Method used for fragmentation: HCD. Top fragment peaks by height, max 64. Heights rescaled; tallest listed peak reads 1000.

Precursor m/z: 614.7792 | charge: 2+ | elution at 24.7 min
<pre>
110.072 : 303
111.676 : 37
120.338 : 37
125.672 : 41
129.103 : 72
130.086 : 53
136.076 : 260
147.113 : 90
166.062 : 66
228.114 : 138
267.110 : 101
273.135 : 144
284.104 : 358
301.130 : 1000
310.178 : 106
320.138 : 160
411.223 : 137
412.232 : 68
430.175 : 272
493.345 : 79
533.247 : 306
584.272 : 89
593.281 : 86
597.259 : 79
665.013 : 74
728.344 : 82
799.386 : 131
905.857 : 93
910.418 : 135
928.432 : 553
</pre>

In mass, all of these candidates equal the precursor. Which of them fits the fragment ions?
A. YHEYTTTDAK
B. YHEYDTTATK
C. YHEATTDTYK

Best fit: C

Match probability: 0.99
Peak labels: 301.130 b2, 928.432 y8, 533.247 y9++, 110.072 Imm-H, 430.175 b3, 136.076 Imm-Y, 273.135 a2, 411.223 y3, 910.418 y8-H2O, 799.386 y7, 310.178 y2, 267.110 int(HE), 147.113 y1, 728.344 y6, 129.103 y1-H2O, 130.086 y1-NH3